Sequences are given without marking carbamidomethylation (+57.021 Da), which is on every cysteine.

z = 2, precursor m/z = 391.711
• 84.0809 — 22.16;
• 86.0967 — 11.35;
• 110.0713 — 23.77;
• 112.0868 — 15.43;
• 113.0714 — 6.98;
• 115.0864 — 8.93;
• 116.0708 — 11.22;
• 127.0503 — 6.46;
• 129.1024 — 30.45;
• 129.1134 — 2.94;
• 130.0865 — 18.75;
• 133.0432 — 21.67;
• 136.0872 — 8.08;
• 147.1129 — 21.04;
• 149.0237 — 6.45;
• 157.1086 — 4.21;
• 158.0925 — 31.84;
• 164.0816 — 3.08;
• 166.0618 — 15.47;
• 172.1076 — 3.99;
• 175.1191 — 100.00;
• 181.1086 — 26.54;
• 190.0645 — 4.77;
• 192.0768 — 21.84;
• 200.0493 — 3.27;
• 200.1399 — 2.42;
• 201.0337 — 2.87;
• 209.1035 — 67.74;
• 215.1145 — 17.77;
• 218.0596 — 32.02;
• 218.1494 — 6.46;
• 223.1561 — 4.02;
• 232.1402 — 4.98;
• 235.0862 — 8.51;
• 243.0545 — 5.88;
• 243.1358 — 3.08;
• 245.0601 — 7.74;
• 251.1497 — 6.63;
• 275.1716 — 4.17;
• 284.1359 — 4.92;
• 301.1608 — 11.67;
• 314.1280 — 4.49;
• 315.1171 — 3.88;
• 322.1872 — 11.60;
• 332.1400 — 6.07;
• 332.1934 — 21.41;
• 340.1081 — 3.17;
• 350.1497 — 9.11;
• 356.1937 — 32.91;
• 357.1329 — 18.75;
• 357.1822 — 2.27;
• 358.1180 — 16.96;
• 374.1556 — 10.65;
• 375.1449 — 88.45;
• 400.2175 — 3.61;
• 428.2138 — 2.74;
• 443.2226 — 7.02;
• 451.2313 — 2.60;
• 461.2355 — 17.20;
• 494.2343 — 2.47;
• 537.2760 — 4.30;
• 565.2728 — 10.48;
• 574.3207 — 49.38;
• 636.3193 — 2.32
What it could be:
  AHLEGGAK	0.99
Mods: none | Chemical formula: C33H55N11O11 | Calculated mass: 781.4083 Da | Explained intensity: 41% | Measured neutral mass: 781.407 Da | Termini: one end was not made by the enzyme | Stretches of unproven order: none
Ion assignments:
• 84.0809 — 22.16 immonium K-NH3;
• 86.0967 — 11.35 immonium L/I;
• 110.0713 — 23.77 immonium H;
• 112.0868 — 15.43 ?;
• 113.0714 — 6.98 ?;
• 115.0864 — 8.93 ?;
• 116.0708 — 11.22 ?;
• 127.0503 — 6.46 ?;
• 129.1024 — 30.45 y1-H2O;
• 129.1134 — 2.94 ?;
• 130.0865 — 18.75 y1-NH3;
• 133.0432 — 21.67 ?;
• 136.0872 — 8.08 ?;
• 147.1129 — 21.04 y1;
• 149.0237 — 6.45 ?;
• 157.1086 — 4.21 ?;
• 158.0925 — 31.84 ?;
• 164.0816 — 3.08 ?;
• 166.0618 — 15.47 ?;
• 172.1076 — 3.99 ?;
• 175.1191 — 100.00 ?;
• 181.1086 — 26.54 a2;
• 190.0645 — 4.77 ?;
• 192.0768 — 21.84 ?;
• 200.0493 — 3.27 ?;
• 200.1399 — 2.42 y2-H2O;
• 201.0337 — 2.87 ?;
• 209.1035 — 67.74 b2;
• 215.1145 — 17.77 ?;
• 218.0596 — 32.02 ?;
• 218.1494 — 6.46 y2;
• 223.1561 — 4.02 ?;
• 232.1402 — 4.98 ?;
• 235.0862 — 8.51 ?;
• 243.0545 — 5.88 ?;
• 243.1358 — 3.08 ?;
• 245.0601 — 7.74 ?;
• 251.1497 — 6.63 ?;
• 275.1716 — 4.17 y3;
• 284.1359 — 4.92 ?;
• 301.1608 — 11.67 ?;
• 314.1280 — 4.49 ?;
• 315.1171 — 3.88 ?;
• 322.1872 — 11.60 b3;
• 332.1400 — 6.07 ?;
• 332.1934 — 21.41 y4;
• 340.1081 — 3.17 ?;
• 350.1497 — 9.11 ?;
• 356.1937 — 32.91 y7(2+);
• 357.1329 — 18.75 ?;
• 357.1822 — 2.27 ?;
• 358.1180 — 16.96 ?;
• 374.1556 — 10.65 ?;
• 375.1449 — 88.45 ?;
• 400.2175 — 3.61 ?;
• 428.2138 — 2.74 ?;
• 443.2226 — 7.02 y5-H2O;
• 451.2313 — 2.60 b4;
• 461.2355 — 17.20 y5;
• 494.2343 — 2.47 ?;
• 537.2760 — 4.30 a6;
• 565.2728 — 10.48 b6;
• 574.3207 — 49.38 y6;
• 636.3193 — 2.32 ?

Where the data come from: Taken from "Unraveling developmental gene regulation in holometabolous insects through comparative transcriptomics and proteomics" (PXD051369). The material is from Bombyx mori. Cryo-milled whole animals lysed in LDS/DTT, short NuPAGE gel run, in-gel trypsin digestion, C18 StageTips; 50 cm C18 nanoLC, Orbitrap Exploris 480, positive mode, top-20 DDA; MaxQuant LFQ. Protease used: trypsin. Spectra from Orbitrap Exploris 480, fragmentation method HCD.